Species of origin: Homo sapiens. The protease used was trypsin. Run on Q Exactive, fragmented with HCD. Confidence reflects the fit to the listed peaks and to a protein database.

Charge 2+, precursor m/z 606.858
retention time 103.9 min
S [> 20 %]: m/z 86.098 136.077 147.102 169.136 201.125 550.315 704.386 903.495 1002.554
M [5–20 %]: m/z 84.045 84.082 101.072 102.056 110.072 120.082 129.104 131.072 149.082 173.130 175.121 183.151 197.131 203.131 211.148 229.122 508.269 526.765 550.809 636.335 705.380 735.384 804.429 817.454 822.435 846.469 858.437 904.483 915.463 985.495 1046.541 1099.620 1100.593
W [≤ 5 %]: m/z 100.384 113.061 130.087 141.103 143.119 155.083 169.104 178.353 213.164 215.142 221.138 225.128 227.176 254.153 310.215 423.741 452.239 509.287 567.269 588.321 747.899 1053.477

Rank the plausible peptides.
IPVGPIQWFR 0.99

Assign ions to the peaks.
84.045 is immonium Q-NH3; 86.098 is immonium L/I; 101.072 is immonium Q; 120.082 is immonium F; 155.083 is GP internal; 169.136 is PV-CO internal; 175.121 is y1; 183.151 is a2; 197.131 is PV internal; 211.148 is b2; 254.153 is PVG internal; 310.215 is b3; 423.741 is y6^2; 452.239 is y7^2; 508.269 is y3; 550.315 is y9^2; 636.335 is y4; 846.469 is y6; 903.495 is y7; 1002.554 is y8; 1099.620 is y9

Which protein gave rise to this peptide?
Tyrosine-protein phosphatase non-receptor type substrate 1 (SIRPA, P78324), residues 61 to 70 (other genes whose proteins hold it: 1).

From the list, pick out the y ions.
y1, y3, y4, y6, y7, y8 and y9.

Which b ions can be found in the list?
b2 and b3.